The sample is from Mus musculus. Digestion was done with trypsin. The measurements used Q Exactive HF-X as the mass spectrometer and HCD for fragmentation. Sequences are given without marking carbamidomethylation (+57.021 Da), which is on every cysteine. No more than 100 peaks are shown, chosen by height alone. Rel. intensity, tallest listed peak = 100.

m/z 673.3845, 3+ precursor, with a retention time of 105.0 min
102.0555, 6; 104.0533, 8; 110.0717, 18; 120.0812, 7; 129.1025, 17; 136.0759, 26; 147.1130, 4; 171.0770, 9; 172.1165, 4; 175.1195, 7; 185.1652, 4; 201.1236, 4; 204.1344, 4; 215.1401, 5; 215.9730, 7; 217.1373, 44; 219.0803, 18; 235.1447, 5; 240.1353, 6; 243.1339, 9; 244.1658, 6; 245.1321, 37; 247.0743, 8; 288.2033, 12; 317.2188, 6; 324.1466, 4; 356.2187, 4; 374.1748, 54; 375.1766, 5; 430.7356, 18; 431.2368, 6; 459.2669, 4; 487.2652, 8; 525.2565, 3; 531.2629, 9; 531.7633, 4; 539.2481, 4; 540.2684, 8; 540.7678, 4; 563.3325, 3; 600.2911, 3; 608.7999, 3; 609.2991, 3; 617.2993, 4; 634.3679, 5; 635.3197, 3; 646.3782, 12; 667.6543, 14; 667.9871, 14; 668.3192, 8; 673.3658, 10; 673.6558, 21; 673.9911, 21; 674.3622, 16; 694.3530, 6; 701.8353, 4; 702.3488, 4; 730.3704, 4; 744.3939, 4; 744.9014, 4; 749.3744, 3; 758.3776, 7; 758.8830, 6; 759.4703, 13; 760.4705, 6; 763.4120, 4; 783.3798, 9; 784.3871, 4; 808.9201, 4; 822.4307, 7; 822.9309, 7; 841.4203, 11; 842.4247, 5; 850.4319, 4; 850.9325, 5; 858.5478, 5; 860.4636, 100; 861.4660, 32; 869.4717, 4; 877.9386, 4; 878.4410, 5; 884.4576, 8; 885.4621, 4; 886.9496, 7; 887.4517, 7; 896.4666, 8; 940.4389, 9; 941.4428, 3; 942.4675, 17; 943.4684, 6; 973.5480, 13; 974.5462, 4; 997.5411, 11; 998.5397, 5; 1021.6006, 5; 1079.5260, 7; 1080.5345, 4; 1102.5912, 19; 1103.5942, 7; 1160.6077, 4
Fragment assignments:
* 102.0555 = imm(E)
* 104.0533 = imm(M)
* 129.1025 = y1-H2O
* 136.0759 = imm(Y)
* 147.1130 = y1
* 204.1344 = y2
* 317.2188 = y3
* 617.2993 = b5
* 646.3782 = y6
* 759.4703 = y7
* 760.4705 = y7 iso1
* 884.4576 = b8
* 885.4621 = b8 iso1
* 997.5411 = b9
* 998.5397 = b9 iso1
* 1021.6006 = y9
* 1160.6077 = b10
Assignment: MVEKEIPGIYVLSLEIGK
Estimated probability: 0.90
Modifications: none
Monoisotopic mass: 2017.1170 Da
Precursor error: +7.3 ppm
Matched intensity: 15%
Bonds covered: 9 of 17
Taxon: Mus musculus
Likely interfering peptide: MLELPEAFLAGR/2 at m/z 673.86, with y1 175.1195, b2 245.1321, b3 374.1748, y5 563.3325, y6 634.3679, y7 763.4120, b7 784.3871, y8 860.4636, y9 973.5480, y10 1102.5912